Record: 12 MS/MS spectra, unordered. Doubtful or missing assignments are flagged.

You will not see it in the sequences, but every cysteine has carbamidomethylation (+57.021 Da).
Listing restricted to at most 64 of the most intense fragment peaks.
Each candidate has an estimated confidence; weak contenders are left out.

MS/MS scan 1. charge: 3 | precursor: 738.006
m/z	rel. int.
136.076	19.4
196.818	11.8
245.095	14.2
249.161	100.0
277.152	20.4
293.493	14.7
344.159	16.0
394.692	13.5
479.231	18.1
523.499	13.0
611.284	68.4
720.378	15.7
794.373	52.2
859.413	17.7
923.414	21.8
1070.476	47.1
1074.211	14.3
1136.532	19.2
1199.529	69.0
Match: unassigned

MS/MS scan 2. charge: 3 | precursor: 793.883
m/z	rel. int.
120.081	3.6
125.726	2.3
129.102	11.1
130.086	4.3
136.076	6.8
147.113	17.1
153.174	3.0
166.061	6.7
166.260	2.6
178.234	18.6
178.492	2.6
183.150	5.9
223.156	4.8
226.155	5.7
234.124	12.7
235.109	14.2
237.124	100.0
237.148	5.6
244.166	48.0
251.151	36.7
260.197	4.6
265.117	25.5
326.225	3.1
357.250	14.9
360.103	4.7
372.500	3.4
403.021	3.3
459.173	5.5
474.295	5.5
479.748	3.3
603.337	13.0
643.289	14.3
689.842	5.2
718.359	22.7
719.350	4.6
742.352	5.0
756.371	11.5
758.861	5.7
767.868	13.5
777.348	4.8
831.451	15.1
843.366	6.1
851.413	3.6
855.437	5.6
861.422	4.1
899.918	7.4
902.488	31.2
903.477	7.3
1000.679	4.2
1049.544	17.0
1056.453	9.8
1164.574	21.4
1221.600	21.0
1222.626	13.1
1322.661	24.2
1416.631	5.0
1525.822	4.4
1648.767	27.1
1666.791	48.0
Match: unassigned

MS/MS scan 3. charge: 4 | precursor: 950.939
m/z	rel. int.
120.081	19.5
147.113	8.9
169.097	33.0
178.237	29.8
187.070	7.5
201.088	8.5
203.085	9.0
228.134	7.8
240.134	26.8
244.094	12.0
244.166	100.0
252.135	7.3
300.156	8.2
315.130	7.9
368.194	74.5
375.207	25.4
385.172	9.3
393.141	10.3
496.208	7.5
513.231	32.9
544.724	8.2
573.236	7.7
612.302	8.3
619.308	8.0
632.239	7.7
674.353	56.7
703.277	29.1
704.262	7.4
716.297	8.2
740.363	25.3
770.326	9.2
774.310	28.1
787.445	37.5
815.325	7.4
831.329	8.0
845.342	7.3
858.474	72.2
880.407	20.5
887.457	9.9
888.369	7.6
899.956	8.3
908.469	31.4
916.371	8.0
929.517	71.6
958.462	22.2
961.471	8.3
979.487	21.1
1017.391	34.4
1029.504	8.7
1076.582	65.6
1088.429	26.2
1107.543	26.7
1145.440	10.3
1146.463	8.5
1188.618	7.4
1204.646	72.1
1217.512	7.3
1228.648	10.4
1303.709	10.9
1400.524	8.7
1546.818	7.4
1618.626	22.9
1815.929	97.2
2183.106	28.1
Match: AMAGGDEAAGGEAGADSAEPAAQPATDQVQFAALGELMPK (0.99)
Stretches of unproven order: A1-M2, A3-E7, G11-E12, A15-E19, P20-Q23, P24-T26, D27-Q28, G35-L37
Identified fragments:
m/z 120.081: immonium F
m/z 147.113: y1
m/z 169.097: int. PA
m/z 187.070: int. GE
m/z 201.088: int. EA
m/z 203.085: b2
m/z 228.134: int. QV
m/z 240.134: int. PAA
m/z 244.094: int. DQ
m/z 244.166: y2
m/z 300.156: int. LGE
m/z 315.130: int. AGGE
m/z 368.194: int. PAAQ
m/z 375.207: y3
m/z 385.172: int. SAEP
m/z 513.231: int. PATDQ
m/z 612.302: int. PATDQV
m/z 632.239: b7
m/z 674.353: y6
m/z 703.277: b8
m/z 774.310: b9
m/z 787.445: y7
m/z 831.329: b10
m/z 858.474: y8
m/z 899.956: y17-NH3^2
m/z 908.469: y17^2
m/z 929.517: y9
m/z 1017.391: b12
m/z 1076.582: y10
m/z 1088.429: b13
m/z 1145.440: b14
m/z 1204.646: y11
m/z 1303.709: y12
m/z 1400.524: b17-H2O
m/z 1546.818: y14
m/z 1618.626: b19
m/z 1815.929: y17
m/z 2183.106: y21

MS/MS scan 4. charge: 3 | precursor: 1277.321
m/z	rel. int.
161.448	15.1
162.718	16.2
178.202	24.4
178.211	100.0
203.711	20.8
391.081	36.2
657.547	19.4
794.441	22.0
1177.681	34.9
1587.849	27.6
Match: DLLDALNSGQVGGAALDVFEQEPPTDPVTLEIIQHK (0.60)
Identified fragments:
m/z 794.441: y14^2
m/z 1177.681: y10
m/z 1587.849: y14

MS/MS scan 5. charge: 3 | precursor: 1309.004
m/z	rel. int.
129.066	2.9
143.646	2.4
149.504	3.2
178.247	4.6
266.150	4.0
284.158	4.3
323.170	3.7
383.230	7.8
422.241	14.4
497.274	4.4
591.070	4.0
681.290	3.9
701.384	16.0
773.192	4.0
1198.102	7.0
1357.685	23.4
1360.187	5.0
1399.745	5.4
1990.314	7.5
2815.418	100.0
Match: IEPSVVNIQEPPQVPQVEEPTEKPISETEPITDQK (0.60)
Identified fragments:
m/z 323.170: int. PPQ
m/z 383.230: int. PSVV
m/z 422.241: int. PPQV
m/z 497.274: int. PSVVN
m/z 701.384: y6
m/z 1198.102: y21^2
m/z 1357.685: y12
m/z 1360.187: y24^2

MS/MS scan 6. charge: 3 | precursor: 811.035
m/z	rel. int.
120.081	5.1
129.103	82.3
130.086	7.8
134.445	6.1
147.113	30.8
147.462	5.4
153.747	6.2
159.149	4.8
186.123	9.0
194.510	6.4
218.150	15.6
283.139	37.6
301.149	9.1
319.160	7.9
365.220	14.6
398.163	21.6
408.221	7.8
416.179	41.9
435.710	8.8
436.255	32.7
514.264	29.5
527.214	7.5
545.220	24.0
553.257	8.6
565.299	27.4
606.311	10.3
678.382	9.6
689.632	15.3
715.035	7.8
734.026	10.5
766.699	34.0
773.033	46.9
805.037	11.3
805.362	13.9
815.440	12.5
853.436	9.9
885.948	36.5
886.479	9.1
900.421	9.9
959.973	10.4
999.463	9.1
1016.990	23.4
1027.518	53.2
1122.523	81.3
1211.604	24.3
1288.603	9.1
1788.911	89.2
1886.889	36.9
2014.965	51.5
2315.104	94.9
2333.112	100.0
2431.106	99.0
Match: none found

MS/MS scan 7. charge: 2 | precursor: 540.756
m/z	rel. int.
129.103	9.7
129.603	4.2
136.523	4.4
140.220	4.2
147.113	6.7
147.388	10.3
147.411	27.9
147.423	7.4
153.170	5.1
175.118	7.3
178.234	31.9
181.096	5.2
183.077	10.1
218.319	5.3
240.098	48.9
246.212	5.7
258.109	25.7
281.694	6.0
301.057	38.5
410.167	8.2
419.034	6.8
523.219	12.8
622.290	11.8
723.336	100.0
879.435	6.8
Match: unknown

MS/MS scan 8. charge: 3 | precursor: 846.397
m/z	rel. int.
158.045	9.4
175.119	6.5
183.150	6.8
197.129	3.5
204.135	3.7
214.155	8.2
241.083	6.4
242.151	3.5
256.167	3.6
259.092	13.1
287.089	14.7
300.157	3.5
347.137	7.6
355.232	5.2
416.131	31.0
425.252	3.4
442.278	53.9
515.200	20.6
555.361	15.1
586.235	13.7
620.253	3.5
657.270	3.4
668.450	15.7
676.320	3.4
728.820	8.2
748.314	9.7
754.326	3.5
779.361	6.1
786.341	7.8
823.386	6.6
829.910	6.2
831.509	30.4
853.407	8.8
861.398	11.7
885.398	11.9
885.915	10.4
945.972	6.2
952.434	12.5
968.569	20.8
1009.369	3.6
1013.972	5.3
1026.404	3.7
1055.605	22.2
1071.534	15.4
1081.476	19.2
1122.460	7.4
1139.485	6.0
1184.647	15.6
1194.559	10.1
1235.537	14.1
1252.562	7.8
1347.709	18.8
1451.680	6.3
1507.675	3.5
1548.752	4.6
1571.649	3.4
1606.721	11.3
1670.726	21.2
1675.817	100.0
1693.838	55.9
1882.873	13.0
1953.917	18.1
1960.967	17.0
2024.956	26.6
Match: no peptide assigned

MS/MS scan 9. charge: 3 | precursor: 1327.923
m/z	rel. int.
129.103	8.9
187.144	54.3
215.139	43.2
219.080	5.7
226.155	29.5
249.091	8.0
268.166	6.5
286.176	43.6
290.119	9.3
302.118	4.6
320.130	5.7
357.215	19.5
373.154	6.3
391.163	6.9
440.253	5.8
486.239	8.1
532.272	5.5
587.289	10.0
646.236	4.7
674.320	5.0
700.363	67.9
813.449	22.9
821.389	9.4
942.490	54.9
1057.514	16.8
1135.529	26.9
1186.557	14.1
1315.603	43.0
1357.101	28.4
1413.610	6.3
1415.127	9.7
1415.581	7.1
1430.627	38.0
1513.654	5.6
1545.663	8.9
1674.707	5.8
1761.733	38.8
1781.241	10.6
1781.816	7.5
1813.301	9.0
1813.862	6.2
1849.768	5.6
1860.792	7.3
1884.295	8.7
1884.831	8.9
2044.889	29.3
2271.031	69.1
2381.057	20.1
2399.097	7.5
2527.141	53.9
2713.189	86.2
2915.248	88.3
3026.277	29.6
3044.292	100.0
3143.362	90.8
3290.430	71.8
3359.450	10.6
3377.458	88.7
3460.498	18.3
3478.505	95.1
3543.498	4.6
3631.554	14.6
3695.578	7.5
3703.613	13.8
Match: TLAAM(ox)TSFVESDGEGAEPKPSVSEDDEEDELPARDEL (0.99)
Stretches of unproven order: T1-L2, S11-D12, G13-E14, G15-A16, P18-K19, P20-S21, P32-A33, R34-L37
Identified fragments:
m/z 187.144: a2
m/z 215.139: b2
m/z 219.080: int. AM(ox)
m/z 226.155: int. PK
m/z 249.091: int. M(ox)T
m/z 268.166: b3-H2O
m/z 286.176: b3
m/z 290.119: int. AAM(ox)
m/z 302.118: int. AM(ox)T-H2O
m/z 320.130: int. AM(ox)T
m/z 357.215: b4
m/z 391.163: int. AAM(ox)T
m/z 440.253: b5-CH4SO
m/z 486.239: b5-H2O
m/z 532.272: y4
m/z 587.289: b6-H2O
m/z 674.320: b7-H2O
m/z 700.363: y6
m/z 813.449: y7
m/z 821.389: b8-H2O
m/z 942.490: y8
m/z 1057.514: y9
m/z 1135.529: y20^2
m/z 1186.557: y10
m/z 1315.603: y11
m/z 1357.101: y25^2
m/z 1413.610: y12-NH3
m/z 1430.627: y12
m/z 1513.654: y28-H2O^2
m/z 1545.663: y13
m/z 1674.707: y14
m/z 1761.733: y15
m/z 1813.301: y33^2
m/z 1860.792: y16
m/z 1884.295: y35^2
m/z 2044.889: y18
m/z 2381.057: y21-H2O
m/z 2399.097: y21
m/z 2527.141: y23
m/z 2713.189: y25
m/z 2915.248: y27
m/z 3026.277: y28-H2O
m/z 3044.292: y28
m/z 3143.362: y29
m/z 3290.430: y30
m/z 3359.450: y31-H2O
m/z 3377.458: y31
m/z 3460.498: y32-H2O
m/z 3478.505: y32
m/z 3703.613: b35-H2O

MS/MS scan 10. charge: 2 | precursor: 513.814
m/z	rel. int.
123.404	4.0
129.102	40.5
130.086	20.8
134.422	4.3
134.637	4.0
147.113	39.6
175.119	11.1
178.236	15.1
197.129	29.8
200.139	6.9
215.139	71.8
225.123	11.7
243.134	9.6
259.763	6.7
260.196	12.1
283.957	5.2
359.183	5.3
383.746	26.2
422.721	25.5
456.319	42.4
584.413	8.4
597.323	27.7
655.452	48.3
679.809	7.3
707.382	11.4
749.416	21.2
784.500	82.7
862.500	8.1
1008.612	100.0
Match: ELEAKPVIK (0.98)
Stretches of unproven order: E1-L2, P6-V7
Identified fragments:
m/z 129.102: y1-H2O
m/z 130.086: y1-NH3
m/z 147.113: y1
m/z 197.129: int. PV
m/z 200.139: int. AK
m/z 215.139: a2
m/z 225.123: b2-H2O
m/z 243.134: b2
m/z 260.196: y2
m/z 383.746: y7-H2O^2
m/z 456.319: y4
m/z 584.413: y5
m/z 655.452: y6
m/z 749.416: b7-H2O
m/z 784.500: y7
m/z 862.500: b8-H2O

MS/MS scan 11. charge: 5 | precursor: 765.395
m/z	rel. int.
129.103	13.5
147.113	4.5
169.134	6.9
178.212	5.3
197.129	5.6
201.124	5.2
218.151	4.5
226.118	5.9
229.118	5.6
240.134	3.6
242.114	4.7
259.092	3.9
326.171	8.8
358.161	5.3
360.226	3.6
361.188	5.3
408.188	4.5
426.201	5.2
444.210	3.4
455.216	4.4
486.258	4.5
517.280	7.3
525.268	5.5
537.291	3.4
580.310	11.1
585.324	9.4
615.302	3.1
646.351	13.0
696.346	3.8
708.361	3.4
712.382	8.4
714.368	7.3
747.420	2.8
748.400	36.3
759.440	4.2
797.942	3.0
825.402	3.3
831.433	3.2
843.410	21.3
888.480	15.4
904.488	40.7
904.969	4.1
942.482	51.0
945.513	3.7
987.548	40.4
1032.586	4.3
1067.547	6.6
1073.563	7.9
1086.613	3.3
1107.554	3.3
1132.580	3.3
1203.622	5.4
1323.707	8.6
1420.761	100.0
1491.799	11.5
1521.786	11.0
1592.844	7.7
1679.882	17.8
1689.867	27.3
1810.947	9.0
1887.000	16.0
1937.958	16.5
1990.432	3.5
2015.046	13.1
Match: VEEKVEEVPEKPQPAPVEESTAPSGFKPVNYAAAAK (0.99)
Stretches of unproven order: V1-E2, P9-Q13, P14-A15, P16-V17, S24-F26, P28-V29, N30-A32
Identified fragments:
m/z 129.103: y1-H2O
m/z 147.113: y1
m/z 169.134: int. VP-CO
m/z 197.129: int. VP
m/z 201.124: a2
m/z 218.151: y2
m/z 226.118: int. PQ
m/z 229.118: b2
m/z 242.114: int. PSG
m/z 259.092: int. EE
m/z 326.171: int. EVP
m/z 358.161: b3
m/z 360.226: y4
m/z 455.216: int. EEVP
m/z 486.258: b4
m/z 517.280: int. PSGFK
m/z 580.310: int. PEKPQ
m/z 585.324: b5
m/z 708.361: y7
m/z 714.368: b6
m/z 825.402: b7-H2O
m/z 831.433: y17-H2O^2
m/z 843.410: b7
m/z 904.488: y9
m/z 904.969: y18^2
m/z 942.482: b8
m/z 1032.586: y10
m/z 1067.547: y21^2
m/z 1107.554: b20-NH3^2
m/z 1323.707: y13
m/z 1420.761: y14
m/z 1491.799: y15
m/z 1521.786: b13
m/z 1592.844: y16
m/z 1679.882: y17
m/z 1689.867: b15
m/z 1937.958: y19
m/z 2015.046: b18

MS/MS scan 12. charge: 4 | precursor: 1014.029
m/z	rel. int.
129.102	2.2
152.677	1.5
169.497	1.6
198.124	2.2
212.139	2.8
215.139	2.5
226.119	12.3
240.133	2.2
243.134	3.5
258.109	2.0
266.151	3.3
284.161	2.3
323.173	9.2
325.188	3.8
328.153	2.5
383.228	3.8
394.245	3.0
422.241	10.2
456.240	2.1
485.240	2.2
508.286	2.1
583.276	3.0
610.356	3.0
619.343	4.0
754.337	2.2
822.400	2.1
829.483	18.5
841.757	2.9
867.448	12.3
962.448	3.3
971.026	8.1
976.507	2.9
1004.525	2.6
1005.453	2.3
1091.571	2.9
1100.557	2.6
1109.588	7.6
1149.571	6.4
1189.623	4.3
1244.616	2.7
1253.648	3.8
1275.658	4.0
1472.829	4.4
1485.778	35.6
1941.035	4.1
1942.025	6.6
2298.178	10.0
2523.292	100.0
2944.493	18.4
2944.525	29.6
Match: IEPSVVNIQEPPQVPQVEEPTEKPISETEPITDQKK (0.90)
Stretches of unproven order: I1-E2, P3-E10, P11-V14, P15-Q16, V17-E19, P20-K23, P24-I25, S26-E29, P30-I31, T32-K36
Identified fragments:
m/z 129.102: y1-H2O
m/z 198.124: int. PQ-CO
m/z 215.139: a2
m/z 226.119: int. PQ
m/z 243.134: b2
m/z 258.109: int. QE
m/z 266.151: int. PSV-H2O
m/z 284.161: int. PSV
m/z 323.173: int. PPQ
m/z 325.188: int. PQV
m/z 328.153: int. EPT
m/z 383.228: int. PSVV
m/z 422.241: int. PPQV
m/z 485.240: int. NIQE
m/z 508.286: b5-H2O
m/z 583.276: int. PQVEE
m/z 610.356: int. PSVVNI
m/z 619.343: y5
m/z 829.483: y7
m/z 841.757: y22^3
m/z 971.026: y17^2
m/z 1091.571: b10-H2O
m/z 1109.588: b10
m/z 1149.571: y20^2
m/z 1189.623: b11-NH3
m/z 1253.648: y22-NH3^2
m/z 1275.658: y11
m/z 1485.778: y13
m/z 1941.035: y17
m/z 1942.025: y17 isotope
m/z 2298.178: y20
m/z 2523.292: y22
m/z 2944.525: y26

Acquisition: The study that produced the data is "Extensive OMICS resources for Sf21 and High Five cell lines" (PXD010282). Species listed for the study: Spodoptera frugiperda and Trichoplusia ni. The digestion used trypsin. Peaks come from MaxQuant's processed lists, in which most multiply charged fragments are given as 1+.